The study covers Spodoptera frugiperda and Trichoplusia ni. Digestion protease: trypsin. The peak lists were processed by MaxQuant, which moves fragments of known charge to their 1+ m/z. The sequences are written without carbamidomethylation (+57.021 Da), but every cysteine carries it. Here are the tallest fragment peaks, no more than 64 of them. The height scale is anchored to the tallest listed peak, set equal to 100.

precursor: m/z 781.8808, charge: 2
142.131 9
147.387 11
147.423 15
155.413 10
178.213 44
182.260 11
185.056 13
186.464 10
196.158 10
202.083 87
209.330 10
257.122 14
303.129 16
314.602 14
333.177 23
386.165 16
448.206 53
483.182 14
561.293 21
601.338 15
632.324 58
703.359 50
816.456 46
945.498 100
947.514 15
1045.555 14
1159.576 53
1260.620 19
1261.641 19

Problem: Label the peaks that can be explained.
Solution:
333.18 → y3 +ADK
448.21 → y4 +D
561.29 → y5 +I
632.32 → y6 +A
703.36 → y7 +A
816.46 → y8 +L
945.50 → y9 +E
1159.58 → y11 +DV
1260.62 → y12 +T
202.08 → b2 +SN
303.13 → b3 +T
185.06 → b2-NH3
386.17 → b4-H2O

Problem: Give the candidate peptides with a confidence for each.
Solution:
#1 SNTTDVELAAIDADK [firm, 99%]

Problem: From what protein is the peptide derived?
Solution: Protein transport protein Sec24C isoform X1 (LOC113498362, A0A7E5W0N1, Trichoplusia ni), residues 1014 to 1028.

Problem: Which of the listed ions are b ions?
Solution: b2 and b3.

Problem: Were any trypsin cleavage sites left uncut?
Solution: Count: 0.

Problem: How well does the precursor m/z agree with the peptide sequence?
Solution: From the calculated m/z, 781.8808, an error of -0.1 ppm follows.